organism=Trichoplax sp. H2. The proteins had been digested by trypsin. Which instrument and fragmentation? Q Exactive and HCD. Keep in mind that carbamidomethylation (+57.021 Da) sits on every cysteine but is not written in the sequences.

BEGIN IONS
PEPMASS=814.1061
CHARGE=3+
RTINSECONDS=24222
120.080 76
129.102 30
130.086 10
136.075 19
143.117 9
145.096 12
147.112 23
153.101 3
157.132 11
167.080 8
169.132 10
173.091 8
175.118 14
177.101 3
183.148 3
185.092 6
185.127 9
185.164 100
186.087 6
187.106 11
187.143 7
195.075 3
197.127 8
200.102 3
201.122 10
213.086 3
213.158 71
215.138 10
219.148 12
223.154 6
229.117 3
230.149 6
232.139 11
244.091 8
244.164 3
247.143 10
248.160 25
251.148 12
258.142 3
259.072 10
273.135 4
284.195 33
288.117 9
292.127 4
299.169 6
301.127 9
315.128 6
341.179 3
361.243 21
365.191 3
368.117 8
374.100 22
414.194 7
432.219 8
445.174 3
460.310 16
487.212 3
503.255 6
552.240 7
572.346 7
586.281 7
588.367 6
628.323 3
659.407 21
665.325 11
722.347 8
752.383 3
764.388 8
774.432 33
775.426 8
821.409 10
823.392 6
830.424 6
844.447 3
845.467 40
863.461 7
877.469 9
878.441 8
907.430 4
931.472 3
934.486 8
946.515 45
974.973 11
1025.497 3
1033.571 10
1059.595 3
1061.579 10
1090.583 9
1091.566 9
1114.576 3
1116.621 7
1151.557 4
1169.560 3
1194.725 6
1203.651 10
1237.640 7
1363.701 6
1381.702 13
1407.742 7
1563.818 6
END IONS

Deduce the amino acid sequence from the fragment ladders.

The precursor has m/z 814.1061 and charge 3+, which gives a neutral mass of 2439.296 Da.

For the y series, read from the C-terminus and start from water plus a proton (19.018):
y1 147.112: +128.094 = K
y2 248.160: +101.048 = T
y3 361.243: +113.083 = L/I
y4 460.310: +99.067 = V
y5 588.367: +128.057 = Q
y6 659.407: +71.040 = A
y7 774.432: +115.025 = D
y8 845.467: +71.035 = A
y9 946.515: +101.048 = T
y10 1059.595: +113.080 = L/I
y11 1116.621: +57.026 = G
y12 1203.651: +87.030 = S
y14 1407.742: +204.091 = a gap (could be F + G, in either order)
y16 1563.818: +156.076 = a gap (could be G + V, in either order)
MH+ minus the last y ion: 876.49 = an open gap

Series: b; read from: N-terminus; start: a proton (1.007):
b2 213.158: +212.151 = a gap (could be L/I + V, in either order)
b3 284.195: +71.037 = A
b? 764.388: +480.193 = an open gap
b? 877.469: +113.081 = L/I
b? 934.486: +57.017 = G
b? 1033.571: +99.085 = V
b? 1090.583: +57.012 = G
b? 1237.640: +147.057 = F
b? 1381.702: +144.062 = a gap (could be G + S, in either order)

These steps get as far as (212.151 Da)A(480.193 Da)LGVGFSGLTADAQVLTK, leaving the gaps open. Leu and Ile weigh the same, so both are written L.

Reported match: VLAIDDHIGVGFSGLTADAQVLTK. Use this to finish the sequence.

212.151 Da is VL, whose residues add up to 212.152.
480.193 Da is IDDH, whose residues add up to 480.197.
Its calculated mass is 2439.301 Da, and the precursor gives 2439.296.

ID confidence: almost certain
Fragment ions:
  147.11 y(1)
  248.16 y(2)
  361.24 y(3)
  460.31 y(4)
  588.37 y(5)
  659.41 y(6)
  774.43 y(7)
  845.47 y(8)
  946.52 y(9)
  1059.60 y(10)
  1116.62 y(11)
  1203.65 y(12)
  1407.74 y(14)
  1563.82 y(16)
  1114.58 y(22) 2+
  213.16 b(2)
  284.20 b(3)
  764.39 b(7)
  877.47 b(8)
  934.49 b(9)
  1033.57 b(10)
  1090.58 b(11)
  1237.64 b(12)
  1381.70 b(14)
  129.10 y(1)-H2O
  130.09 y(1)-NH3
  230.15 y(2)-H2O
  1363.70 b(14)-H2O
  185.16 a(2)
  145.10 int(TA-CO)
  157.13 int(LA-CO)
  173.09 int(TA)
  185.13 int(LA)
  187.14 int(LT-CO)
  197.13 int(LT-H2O)
  200.10 int(AQ)
  201.12 int(ID-CO)
  215.14 int(LT)
  223.15 int(HI-CO)
  229.12 int(ID)
  251.15 int(HI)
  258.14 int(SGL)
  288.12 int(TAD)
  292.13 int(GFS)
  299.17 int(AQV)
  315.13 int(DAQ)
  368.12 int(DDH)
  414.19 int(DAQV)
  120.08 F immonium